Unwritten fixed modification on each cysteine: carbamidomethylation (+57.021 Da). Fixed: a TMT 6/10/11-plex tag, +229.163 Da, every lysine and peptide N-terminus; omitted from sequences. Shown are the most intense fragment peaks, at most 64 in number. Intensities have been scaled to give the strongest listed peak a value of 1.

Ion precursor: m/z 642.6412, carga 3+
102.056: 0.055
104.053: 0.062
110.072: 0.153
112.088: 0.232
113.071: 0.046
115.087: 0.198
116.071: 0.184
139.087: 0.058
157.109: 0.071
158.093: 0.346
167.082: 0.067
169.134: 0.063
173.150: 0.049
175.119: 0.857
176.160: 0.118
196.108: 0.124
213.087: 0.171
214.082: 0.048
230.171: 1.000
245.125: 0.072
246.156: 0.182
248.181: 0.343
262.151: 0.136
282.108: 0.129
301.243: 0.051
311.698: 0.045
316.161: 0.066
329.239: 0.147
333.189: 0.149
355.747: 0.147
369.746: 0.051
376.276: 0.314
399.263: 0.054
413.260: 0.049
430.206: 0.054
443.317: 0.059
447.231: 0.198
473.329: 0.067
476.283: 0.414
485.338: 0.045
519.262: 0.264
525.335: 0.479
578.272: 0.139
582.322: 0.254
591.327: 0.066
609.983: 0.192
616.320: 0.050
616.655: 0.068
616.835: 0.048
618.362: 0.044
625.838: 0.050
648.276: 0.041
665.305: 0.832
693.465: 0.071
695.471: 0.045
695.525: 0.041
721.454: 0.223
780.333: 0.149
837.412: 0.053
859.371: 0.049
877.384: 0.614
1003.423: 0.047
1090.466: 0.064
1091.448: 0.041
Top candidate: VRGPVSGS(+79.97)PDSMNASR 99%
Modified residues: phosphorylation on S8; Precursor mass error: -0.6 ppm; Source protein: Inhibitor of nuclear factor kappa-B kinase subunit beta (IKBKB, O14920); Location: 665-680; Species: Homo sapiens
Identified fragments: M immonium at 104.05, R-NH3 immonium at 112.09, y1-H2O+ at 157.11, y1-NH3+ at 158.09, y1+ at 175.12, internal-PD at 213.09, cleaved tag at 230.17, y2-NH3+ at 245.13, y2+ at 262.15, a1+ at 301.24, b4-NH3++ at 311.70, y3-NH3+ at 316.16, b1+ at 329.24, y3+ at 333.19, b5++ at 369.75, b6++ at 413.26, y4-NH3+ at 430.21, y4+ at 447.23, b8-H3PO4++ at 476.28, b2+ at 485.34, b3-NH3+ at 525.34, y5+ at 578.27, b10-H3PO4++ at 582.32, precursor-H3PO4+++ at 609.98, b11-H3PO4++ at 625.84, y6-NH3+ at 648.28, y6+ at 665.31, b5-NH3+ at 721.45, y7+ at 780.33, y8-H2O+ at 859.37, y8+ at 877.38, y10-H3PO4+ at 1003.42, y11-H3PO4+ at 1090.47

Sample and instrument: Sample species: Homo sapiens. Sample conditions: strain: MCF-7; material: cells; mixed conditions: estrogen; estrogen plus rapamycin. The instrument used was Q Exactive.